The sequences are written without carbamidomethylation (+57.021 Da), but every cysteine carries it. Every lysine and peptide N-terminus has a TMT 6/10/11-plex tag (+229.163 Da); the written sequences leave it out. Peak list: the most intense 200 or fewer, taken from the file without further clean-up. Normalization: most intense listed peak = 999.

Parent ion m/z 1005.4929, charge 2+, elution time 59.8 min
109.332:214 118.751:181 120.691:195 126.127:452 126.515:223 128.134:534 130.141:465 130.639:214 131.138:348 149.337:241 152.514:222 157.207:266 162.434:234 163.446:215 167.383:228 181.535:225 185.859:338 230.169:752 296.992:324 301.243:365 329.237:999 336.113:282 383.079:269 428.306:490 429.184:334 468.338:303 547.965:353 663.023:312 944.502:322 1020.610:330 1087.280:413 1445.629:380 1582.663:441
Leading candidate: VVHSYEELEENYNR (90%)
Molecular formula: C85[13C]4H133N22[15N]O30
Theoretical neutral mass: 2008.9693 Da
Intensity explained: 45%
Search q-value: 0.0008
Source protein: pyruvate carboxylase (PC, A0ABI8ASF2)
Protein positions: 271-284
Taxon: Felis catus
Precursor neutral mass: 2008.971 Da
Explained peaks:
- y12, 1582.663
- b1, 329.237
- b2, 428.306
- b6, 944.502
- a1, 301.243
- whole tag, 230.169
- tag reporter, 126.127
- tag reporter, 128.134
- tag reporter, 130.141
- tag reporter, 131.138

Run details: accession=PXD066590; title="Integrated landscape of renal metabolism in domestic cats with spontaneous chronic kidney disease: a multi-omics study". The sample was obtained from Felis catus. Sample details: material: kidney cortex. The digestion used trypsin. The instrument in this experiment was Orbitrap Fusion Lumos.